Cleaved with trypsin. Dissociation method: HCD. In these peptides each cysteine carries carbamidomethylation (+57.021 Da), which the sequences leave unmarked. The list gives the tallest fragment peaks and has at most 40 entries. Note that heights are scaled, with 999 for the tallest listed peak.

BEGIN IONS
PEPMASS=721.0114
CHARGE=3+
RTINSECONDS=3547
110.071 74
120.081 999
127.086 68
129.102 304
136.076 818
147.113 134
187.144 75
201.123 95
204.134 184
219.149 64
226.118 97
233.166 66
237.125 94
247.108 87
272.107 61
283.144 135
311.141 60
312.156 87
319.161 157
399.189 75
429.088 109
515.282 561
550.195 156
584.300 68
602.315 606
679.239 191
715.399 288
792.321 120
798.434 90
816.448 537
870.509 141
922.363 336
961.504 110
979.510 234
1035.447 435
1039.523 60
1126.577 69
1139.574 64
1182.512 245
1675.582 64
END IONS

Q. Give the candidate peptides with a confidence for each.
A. [Carbamyl]-DKPMYDEIFYTLSPVDGK, near certain

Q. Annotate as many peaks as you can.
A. 120.081 (immonium F) | 136.076 (immonium Y) | 602.315 (y6) | 515.282 (y5) | 816.448 (y8) | 1035.447 (b8) | 922.363 (b7) | 129.102 (y1-H2O) | 715.399 (y7) | 1182.512 (b9) | 979.510 (y9) | 204.134 (y2) | 319.161 (y3) | 283.144 (int FY-CO) | 147.113 (y1) | 961.504 (y9-H2O) | 201.123 (int LS) | 798.434 (y8-H2O) | 312.156 (int PVD) | 399.189 (int SPVD) | 1126.577 (y10) | 584.300 (y6-H2O) | 311.141 (int FY)